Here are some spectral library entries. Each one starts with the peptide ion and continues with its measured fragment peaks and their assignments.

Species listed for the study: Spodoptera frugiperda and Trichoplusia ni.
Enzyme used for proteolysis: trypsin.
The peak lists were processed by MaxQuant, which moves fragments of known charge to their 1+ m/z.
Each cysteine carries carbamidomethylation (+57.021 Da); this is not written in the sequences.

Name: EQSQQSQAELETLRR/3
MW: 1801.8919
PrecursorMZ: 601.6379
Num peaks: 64
129.066 8
147.077 3
175.119 4 y1
195.077 2
212.103 4
216.098 6 int(QS)
223.071 2
228.135 4
240.098 14 b2-H2O
241.080 2 b2-NH3
258.108 3 b2
260.198 4
309.120 3
310.102 2
326.146 3 int(QSQ-H2O)
327.129 7 b3-H2O
341.220 5
342.222 6
344.157 3 int(QSQ)
373.281 2
374.286 3
437.177 2
438.164 2
455.192 2 b4-H2O
455.304 2
509.714 2
545.355 2 y4
578.281 2
584.387 2
656.855 3 y11-H2O++
683.301 2
720.884 2 y12-H2O++
764.401 2 y13-H2O++
770.455 3 y6-NH3
787.479 6 y6
899.499 2 y7-NH3
916.525 3 y7
970.530 3 y8-NH3
987.561 10 y8
1018.425 3
1045.507 2
1098.594 3 y9-NH3
1115.621 8 y9
1174.552 2
1184.632 2 y10-H2O
1203.650 21
1295.673 3
1313.687 22 y11-NH3
1330.709 47 y11
1371.677 2
1424.720 10
1440.757 3 y12-H2O
1441.744 20 y12-NH3
1458.767 19 y12
1480.748 1
1492.746 4
1510.771 6
1528.781 10 y13-NH3
1545.800 100 y13
1655.847 4 y14-H2O
1656.830 7 y14-NH3
1733.821 2
1749.843 3
1767.876 3
Probability correct: 0.99

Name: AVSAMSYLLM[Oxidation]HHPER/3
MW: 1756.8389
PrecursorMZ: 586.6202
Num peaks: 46
120.081 24
124.302 4
129.102 26
136.076 14 immonium Y
136.632 5
143.118 81 a2
147.113 24
157.062 5
158.920 5
159.076 7
159.092 7
171.113 38 b2
175.119 7 y1
183.150 9
211.144 14
223.154 9
229.101 29
235.949 6
240.135 12 b3-H2O
251.150 11
258.142 7 b3
265.119 7
294.182 29
342.185 9
401.215 37 y3
538.267 11 y4
555.292 18
568.283 9
569.278 14
608.286 8
617.306 7
649.823 33 y10++
676.326 10
683.848 10
715.344 14 y11++
723.447 9
758.371 9 y6-CH4SO
763.376 9
789.411 15
794.381 46 y13++
833.376 72
886.410 8
903.492 10
1058.507 26
1173.564 100
1588.737 89
Probability correct: 0.98